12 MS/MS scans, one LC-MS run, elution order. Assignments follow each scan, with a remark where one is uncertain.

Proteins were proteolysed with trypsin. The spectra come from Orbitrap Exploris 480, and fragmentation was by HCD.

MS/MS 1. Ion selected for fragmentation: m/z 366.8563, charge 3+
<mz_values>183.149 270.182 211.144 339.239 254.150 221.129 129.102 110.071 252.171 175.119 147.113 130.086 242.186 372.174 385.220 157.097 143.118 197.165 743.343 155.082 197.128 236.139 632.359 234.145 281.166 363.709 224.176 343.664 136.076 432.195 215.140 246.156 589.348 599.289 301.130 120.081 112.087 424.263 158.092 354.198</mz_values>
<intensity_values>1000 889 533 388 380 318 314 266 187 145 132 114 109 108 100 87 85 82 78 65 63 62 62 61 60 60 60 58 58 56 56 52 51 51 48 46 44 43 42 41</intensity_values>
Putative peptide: ELIGSGTHER (prob. 90%)
Ions assigned:
110.07	Imm-H
175.12	y1
372.17	y7 2+
743.34	y7
343.66	y6 2+
215.14	a2
599.29	y5
112.09	Imm-R-NH3
158.09	y1-NH3

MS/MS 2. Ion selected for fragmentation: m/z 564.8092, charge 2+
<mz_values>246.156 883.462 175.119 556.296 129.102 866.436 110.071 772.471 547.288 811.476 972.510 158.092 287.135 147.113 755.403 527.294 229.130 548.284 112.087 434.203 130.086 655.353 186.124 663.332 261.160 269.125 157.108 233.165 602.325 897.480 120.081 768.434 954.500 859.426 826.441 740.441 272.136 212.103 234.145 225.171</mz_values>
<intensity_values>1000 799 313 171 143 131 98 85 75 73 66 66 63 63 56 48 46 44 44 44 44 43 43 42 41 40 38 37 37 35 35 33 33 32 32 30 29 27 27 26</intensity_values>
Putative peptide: RLEQEVAAGR (prob. 99%)
Ions assigned:
175.12	y1
556.30	precursor-NH3 2+
972.51	y9
158.09	y1-NH3
755.40	b6
527.29	b4
112.09	Imm-R-NH3
157.11	y1-H2O
602.33	y6
897.48	b8
954.50	b9
859.43	y8
826.44	b7

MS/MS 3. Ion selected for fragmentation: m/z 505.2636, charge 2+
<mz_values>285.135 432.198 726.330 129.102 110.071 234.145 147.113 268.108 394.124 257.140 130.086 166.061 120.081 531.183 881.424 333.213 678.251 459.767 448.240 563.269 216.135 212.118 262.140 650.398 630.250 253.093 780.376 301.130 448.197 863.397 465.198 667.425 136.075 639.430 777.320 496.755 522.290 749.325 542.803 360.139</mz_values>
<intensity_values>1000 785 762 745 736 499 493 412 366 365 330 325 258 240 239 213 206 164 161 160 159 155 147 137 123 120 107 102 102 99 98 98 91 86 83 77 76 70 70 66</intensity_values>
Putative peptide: KTEEFLDK (prob. 99%)
Ions assigned:
129.10	y1-H2O
147.11	y1
130.09	y1-NH3
120.08	Imm-F
881.42	y7
262.14	y2
780.38	y6
522.29	y4
Probably co-isolated: FHYDDVSK, 2+, precursor 505.73. Ions: y2 234.15, b2 285.14, y3 333.21, b3 448.20, y4 448.24, y5 563.27, b5 678.25, y6 726.33, b6 777.32

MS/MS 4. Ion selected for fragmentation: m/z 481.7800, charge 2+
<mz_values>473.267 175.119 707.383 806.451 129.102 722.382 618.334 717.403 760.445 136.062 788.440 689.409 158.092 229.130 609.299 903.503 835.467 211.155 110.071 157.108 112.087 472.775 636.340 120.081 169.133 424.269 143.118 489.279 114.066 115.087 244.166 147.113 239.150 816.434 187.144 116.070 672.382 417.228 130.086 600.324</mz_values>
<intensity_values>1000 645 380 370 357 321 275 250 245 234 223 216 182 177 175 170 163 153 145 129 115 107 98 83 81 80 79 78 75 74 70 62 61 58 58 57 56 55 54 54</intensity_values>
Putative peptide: RVAFGSVAR (prob. 99%)
Ions assigned:
473.27	precursor-NH3 2+
175.12	y1
707.38	y7
806.45	y8
618.33	b6
717.40	b7
760.45	a8
788.44	b8
689.41	a7
158.09	y1-NH3
229.13	y2-NH3
157.11	y1-H2O
112.09	Imm-R-NH3
472.78	precursor-H2O 2+
636.34	y6
120.08	Imm-F
489.28	y5
239.15	b2-NH3
600.32	b6-H2O

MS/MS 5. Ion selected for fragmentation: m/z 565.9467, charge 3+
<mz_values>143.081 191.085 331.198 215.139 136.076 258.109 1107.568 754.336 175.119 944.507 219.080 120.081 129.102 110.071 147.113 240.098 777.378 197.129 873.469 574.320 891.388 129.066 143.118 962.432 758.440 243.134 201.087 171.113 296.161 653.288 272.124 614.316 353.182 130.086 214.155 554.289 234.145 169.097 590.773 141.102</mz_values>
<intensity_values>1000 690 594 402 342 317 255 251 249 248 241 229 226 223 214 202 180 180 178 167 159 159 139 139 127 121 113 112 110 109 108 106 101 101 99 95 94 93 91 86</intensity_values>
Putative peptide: SMEQIYADAIKDPSK (prob. 99%)
Ions assigned:
191.09	a2
331.20	y3
136.08	Imm-Y
258.11	ADA internal
1107.57	y10
944.51	y9
219.08	b2
129.10	y1-H2O
147.11	y1
873.47	y8
574.32	y5
758.44	y7
130.09	y1-NH3
554.29	y10 2+
234.15	y2

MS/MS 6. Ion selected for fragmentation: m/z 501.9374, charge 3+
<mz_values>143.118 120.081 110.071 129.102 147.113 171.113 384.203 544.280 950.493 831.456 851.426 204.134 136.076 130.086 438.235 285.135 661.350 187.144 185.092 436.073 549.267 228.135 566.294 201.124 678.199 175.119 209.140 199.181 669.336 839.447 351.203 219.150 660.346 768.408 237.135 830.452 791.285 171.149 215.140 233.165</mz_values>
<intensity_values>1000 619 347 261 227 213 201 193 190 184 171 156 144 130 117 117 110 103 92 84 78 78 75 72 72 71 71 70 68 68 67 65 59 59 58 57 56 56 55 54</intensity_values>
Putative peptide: GIVFHVDAVQSFGK (prob. 99%)
Ions assigned:
143.12	a2
120.08	Imm-F
110.07	Imm-H
129.10	y1-H2O
147.11	y1
171.11	b2
384.20	VFH internal
544.28	y10 2+
950.49	y9
851.43	y8
204.13	y2
130.09	y1-NH3
438.24	y4
285.14	FH internal
549.27	y5-NH3
228.14	VQ internal
566.29	y5
209.14	HV-CO internal
839.45	b8
351.20	y3
768.41	b7
237.14	HV internal

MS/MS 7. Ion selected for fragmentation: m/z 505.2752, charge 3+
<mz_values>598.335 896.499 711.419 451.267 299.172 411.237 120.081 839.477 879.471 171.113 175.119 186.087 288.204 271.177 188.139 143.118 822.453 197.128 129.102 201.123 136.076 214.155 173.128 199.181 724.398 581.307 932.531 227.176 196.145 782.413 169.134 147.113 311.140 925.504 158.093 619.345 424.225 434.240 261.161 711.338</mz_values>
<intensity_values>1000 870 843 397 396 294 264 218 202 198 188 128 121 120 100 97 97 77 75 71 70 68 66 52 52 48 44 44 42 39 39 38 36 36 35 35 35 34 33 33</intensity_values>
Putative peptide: RVEPLELEELMR (prob. 55%)
Ions assigned:
120.08	b2-NH3 2+
175.12	y1
724.40	b6
158.09	y1-NH3
Probably co-isolated: LGQLFYLR, 2+, precursor 505.30. Ions: b2 171.11, y2 288.20, b3 299.17, y3 451.27, y4 598.34, y5 711.42, y6 839.48, y7 896.50

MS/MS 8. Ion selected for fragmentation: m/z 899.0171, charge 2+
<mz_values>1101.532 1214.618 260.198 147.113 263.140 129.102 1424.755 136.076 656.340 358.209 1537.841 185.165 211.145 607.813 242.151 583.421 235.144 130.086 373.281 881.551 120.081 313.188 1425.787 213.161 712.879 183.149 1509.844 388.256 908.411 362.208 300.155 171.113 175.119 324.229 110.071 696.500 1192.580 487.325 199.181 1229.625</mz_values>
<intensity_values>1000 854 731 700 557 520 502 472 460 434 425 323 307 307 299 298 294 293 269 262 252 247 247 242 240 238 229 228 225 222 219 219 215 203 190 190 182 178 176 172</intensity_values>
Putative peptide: AGGFVAERPTDIPLILK (prob. 90%)
Ions assigned:
1101.53	b11
1214.62	b12
260.20	y2
147.11	y1
129.10	y1-H2O
1424.76	b14
656.34	b13 2+
1537.84	b15
211.15	IP internal
607.81	b12 2+
583.42	y5
130.09	y1-NH3
373.28	y3
120.08	Imm-F
712.88	b14 2+
183.15	IP-CO internal
1509.84	a15
300.16	VAE internal
171.11	VA internal
324.23	IPL internal
696.50	y6

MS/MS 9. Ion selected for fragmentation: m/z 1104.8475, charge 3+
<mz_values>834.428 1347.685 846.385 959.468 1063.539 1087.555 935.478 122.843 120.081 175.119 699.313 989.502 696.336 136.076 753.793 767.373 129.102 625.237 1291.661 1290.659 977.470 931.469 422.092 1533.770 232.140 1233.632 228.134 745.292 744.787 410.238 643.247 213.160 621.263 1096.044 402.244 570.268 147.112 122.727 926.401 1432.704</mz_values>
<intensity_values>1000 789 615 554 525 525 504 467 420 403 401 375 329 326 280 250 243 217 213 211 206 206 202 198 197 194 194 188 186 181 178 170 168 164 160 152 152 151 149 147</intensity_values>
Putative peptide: EHSGMTPC[Carbamidomethyl]GMTFSTLAGTVGGGLQTPGFMGIGR (prob. 90%)
Ions assigned:
834.43	y8
1347.69	y14
1063.54	y10
935.48	y9
120.08	Imm-F
175.12	y1
753.79	b14-H2O 2+
625.24	b6-H2O
1291.66	y13 iso1
1290.66	y13
232.14	y2
1233.63	y12
228.13	GGL internal
643.25	b6
402.24	y4

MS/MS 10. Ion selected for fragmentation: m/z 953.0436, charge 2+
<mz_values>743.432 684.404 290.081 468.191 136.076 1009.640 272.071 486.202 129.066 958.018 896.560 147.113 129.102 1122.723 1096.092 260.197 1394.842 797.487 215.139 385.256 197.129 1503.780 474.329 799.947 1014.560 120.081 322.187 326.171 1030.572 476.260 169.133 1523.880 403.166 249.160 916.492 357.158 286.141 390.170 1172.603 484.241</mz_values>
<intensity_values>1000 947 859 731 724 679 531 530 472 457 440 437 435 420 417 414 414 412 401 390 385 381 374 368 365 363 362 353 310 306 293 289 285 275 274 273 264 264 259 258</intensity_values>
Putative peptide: ANPVEGSQIIVIPLGELR (prob. 90%)
Ions assigned:
684.40	y6
1009.64	y9
896.56	y8
1122.72	y10
1394.84	y13
797.49	y7
326.17	PVE internal
1523.88	y14
286.14	VEG internal

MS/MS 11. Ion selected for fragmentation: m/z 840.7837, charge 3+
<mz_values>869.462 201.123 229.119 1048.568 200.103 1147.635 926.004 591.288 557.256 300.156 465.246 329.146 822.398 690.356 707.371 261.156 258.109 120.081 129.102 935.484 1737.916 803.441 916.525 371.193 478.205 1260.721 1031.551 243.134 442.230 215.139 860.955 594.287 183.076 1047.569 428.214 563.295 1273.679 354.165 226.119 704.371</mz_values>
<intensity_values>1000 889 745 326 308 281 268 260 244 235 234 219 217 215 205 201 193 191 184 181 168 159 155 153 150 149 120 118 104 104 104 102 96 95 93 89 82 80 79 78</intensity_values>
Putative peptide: DLAQEILPGEGHLVLIDLEGFNK (prob. 99%)
Ions assigned:
869.46	y16 2+
201.12	a2
229.12	b2
1048.57	y9
200.10	AQ internal
1147.64	y10
926.00	y17 2+
591.29	PGEGHL internal
557.26	b5
300.16	b3
465.25	y4
329.15	AQE internal
822.40	y7
707.37	y6
261.16	y2
258.11	QE internal
120.08	Imm-F
129.10	y1-H2O
935.48	y8
1737.92	y16
371.19	QEI internal
478.21	PGEGH internal
1260.72	y11
243.13	EI internal
442.23	LAQE internal
215.14	EI-CO internal
860.96	y16-NH3 2+
594.29	y5
428.21	b4

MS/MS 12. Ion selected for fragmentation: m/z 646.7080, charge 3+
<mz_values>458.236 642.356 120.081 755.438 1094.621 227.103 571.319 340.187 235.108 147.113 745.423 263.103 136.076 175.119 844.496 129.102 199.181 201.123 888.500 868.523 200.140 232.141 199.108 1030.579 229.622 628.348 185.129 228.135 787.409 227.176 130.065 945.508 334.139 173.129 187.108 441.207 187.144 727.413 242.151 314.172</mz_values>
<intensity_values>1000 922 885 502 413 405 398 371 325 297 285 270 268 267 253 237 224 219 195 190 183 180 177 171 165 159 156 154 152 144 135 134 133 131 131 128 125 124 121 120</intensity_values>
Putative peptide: VGSALAFVVPEILALPEGR (prob. 99%)
Ions assigned:
458.24	y4
642.36	y6
120.08	Imm-F
755.44	y7
1094.62	y10
227.10	PE internal
571.32	y5
340.19	PEI internal
745.42	b8
175.12	y1
844.50	b9
129.10	a2
199.18	IL-CO internal
868.52	y8
232.14	y2
199.11	PE-CO internal
229.62	y4 2+
628.35	b7-H2O
185.13	AL internal
227.18	IL internal
441.21	y4-NH3
727.41	b8-H2O